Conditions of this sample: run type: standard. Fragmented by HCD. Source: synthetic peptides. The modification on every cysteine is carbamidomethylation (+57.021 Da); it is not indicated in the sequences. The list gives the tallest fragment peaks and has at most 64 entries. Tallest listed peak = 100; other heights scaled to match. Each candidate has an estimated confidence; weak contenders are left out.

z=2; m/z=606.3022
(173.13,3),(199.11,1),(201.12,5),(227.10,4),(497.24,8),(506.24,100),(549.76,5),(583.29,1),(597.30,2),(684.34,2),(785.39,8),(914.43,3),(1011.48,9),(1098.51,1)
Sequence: LSPETTYCLK
Match confidence: near certain
Modified residues: only the fixed ones | Monoisotopic mass: 1210.5904 Da | Precursor error: -0.4 ppm | Intensity explained: 100% | Backbone bonds with an ion: 6 of 9 | Neutral mass: 1210.590 Da | Order taken from the database: Y7-K10
Fragment annotation: a(2) at 173.13, PE-CO internal at 199.11, b(2) at 201.12, PE internal at 227.10, y(8)-H2O(2+) at 497.24, y(8)(2+) at 506.24, y(9)(2+) at 549.76, y(4) at 583.29, precursor-H2O(2+) at 597.30, y(5) at 684.34, y(6) at 785.39, y(7) at 914.43, y(8) at 1011.48, y(9) at 1098.51